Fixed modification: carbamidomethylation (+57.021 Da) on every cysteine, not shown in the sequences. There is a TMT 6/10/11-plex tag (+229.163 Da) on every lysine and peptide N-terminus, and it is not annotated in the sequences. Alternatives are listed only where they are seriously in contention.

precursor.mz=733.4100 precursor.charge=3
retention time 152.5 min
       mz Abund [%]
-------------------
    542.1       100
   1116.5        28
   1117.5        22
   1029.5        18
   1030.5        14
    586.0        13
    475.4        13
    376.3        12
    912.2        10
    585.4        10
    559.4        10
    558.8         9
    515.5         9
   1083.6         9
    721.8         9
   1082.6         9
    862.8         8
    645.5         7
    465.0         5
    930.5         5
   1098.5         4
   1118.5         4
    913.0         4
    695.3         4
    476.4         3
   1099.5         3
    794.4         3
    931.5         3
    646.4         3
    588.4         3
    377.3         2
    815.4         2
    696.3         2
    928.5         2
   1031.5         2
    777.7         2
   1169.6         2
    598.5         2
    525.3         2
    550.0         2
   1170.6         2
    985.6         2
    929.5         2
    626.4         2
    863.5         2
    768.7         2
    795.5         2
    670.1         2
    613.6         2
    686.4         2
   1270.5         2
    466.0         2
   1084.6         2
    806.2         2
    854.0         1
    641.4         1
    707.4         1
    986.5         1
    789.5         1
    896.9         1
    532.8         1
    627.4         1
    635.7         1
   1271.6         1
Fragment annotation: 376.3 = y1 +K, 475.4 = y2 +V, 588.4 = y3 +L, 645.5 = y4 +G, 928.5 = y6 +PW, 1082.6 = y8 +PG, 542.1 = y8 2+, 1169.6 = y9 +S, 585.4 = y9 2+, 815.4 = b5, 930.5 = b6 +D, 1029.5 = b7 +V, 515.5 = b7 2+, 1116.5 = b8 +S, 558.8 = b8 2+, 912.2 = b15 2+, 1098.5 = b8-H2O, 377.3 = y1 M+1, 476.4 = y2 M+1, 646.4 = y4 M+1, 931.5 = b6 M+1, 1030.5 = b7 M+1, 1099.5 = b8-H2O M+1, 1117.5 = b8 M+1, 1170.6 = y9 M+1
Assignment: VEEVEDVSPGPWGLVK (99%)
PTMs: only the fixed ones
Elemental formula: C95[13C]8H162N20[15N]2O30
Monoisotopic mass: 2197.2036 Da
Intensity explained: 72%
Species: Homo sapiens
Observed mass: 2197.208 Da
Order not fixed by the main ion series: V1-E5, P9-G10, P11-W12

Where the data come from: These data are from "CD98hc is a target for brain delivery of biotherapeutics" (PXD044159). The sample was prepared from Homo sapiens. The protein sample was treated with trypsin for digestion. Acquisition details: instrument Orbitrap Fusion, fragmentation CID. Fragment tolerance: 0.5 m/z.